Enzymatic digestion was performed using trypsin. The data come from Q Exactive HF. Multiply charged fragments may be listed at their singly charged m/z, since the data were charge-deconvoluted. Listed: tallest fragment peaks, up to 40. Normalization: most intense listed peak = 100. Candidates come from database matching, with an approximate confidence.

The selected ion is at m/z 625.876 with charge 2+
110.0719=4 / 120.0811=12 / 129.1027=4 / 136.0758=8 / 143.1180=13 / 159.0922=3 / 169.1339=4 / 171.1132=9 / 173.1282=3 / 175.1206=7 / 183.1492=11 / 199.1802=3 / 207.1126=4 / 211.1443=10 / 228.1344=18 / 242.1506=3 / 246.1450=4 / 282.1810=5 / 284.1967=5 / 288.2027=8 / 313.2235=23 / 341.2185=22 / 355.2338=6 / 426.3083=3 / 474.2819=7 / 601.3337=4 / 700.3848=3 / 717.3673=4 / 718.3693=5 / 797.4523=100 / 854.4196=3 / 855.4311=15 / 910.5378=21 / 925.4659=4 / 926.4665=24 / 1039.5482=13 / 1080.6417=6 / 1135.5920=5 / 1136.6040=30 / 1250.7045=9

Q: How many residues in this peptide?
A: It contains 12 residues.

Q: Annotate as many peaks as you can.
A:
ion	m/z
a2	143.12
b2	171.11
y1	175.12
internal-IP-CO	183.15
internal-IP	211.14
b3	228.13
internal-GII	284.20
y2	288.20
a4	313.22
b4	341.22
y5	601.33
y7	797.45
y8	910.54
y10	1080.64

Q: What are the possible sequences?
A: AVGIIPVSPEIR (confident)

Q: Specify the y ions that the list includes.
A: y1, y2, y5, y7, y8 and y10.

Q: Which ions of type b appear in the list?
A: b2, b3 and b4.